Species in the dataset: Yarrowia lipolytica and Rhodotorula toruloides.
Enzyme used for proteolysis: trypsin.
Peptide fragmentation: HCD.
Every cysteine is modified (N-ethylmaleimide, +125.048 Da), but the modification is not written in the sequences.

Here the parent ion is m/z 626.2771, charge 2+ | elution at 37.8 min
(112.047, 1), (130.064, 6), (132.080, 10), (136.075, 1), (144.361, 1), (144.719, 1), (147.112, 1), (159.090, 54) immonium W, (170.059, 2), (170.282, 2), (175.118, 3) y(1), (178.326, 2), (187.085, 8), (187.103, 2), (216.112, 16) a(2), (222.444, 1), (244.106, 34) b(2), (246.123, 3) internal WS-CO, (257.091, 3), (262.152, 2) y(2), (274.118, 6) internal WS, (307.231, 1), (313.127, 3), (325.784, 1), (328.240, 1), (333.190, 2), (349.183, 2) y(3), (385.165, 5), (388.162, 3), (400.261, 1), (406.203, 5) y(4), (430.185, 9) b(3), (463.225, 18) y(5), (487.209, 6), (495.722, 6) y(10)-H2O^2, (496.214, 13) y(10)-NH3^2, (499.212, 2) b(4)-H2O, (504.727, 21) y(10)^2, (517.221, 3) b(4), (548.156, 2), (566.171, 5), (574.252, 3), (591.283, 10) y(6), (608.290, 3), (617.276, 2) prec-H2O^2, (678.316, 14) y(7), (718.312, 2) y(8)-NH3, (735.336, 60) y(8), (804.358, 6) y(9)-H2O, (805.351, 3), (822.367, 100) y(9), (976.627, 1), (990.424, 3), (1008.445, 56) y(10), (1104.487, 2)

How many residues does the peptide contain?
12 amino acid residues.

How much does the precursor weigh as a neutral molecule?
Using (m/z − 1.00728) × 2, the mass is 1250.540 Da.

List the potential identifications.
1. GWWSGSQGGSSR | 99%

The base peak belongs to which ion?
m/z 822.367 represents y(9), namely the last 9 residues (SGSQGGSSR), charge 1+.

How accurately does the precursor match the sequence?
With a calculated m/z of 626.2787, the error comes to -2.6 ppm.

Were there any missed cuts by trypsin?
None.